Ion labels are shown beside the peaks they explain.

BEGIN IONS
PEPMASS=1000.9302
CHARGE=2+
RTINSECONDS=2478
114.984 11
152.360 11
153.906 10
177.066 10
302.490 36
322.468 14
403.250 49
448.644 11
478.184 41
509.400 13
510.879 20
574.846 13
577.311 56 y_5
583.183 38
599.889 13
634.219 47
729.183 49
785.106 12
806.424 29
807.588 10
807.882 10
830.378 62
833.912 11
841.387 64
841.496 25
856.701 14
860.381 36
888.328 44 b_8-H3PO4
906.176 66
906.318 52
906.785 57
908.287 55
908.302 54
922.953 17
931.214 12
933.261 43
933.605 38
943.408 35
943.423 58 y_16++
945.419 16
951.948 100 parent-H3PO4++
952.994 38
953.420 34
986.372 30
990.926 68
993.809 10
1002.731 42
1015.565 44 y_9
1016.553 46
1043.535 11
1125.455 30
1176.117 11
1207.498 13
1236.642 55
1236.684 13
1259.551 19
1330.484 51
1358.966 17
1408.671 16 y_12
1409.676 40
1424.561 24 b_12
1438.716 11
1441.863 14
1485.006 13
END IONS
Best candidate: DRPGS[Phospho]PES[Phospho]PLLDAPFSR
Conf.: 0.90
Also possible: none
PTMs: phosphorylation on S5 and phosphorylation on S8 | Monoisotopic mass: 1999.8442 Da | Precursor mass error: +0.8 ppm | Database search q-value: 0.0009 | Organism: Homo sapiens | Measured neutral mass: 1999.846 Da

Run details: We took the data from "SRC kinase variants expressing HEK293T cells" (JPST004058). Species sampled: Homo sapiens. Digestion was done with trypsin.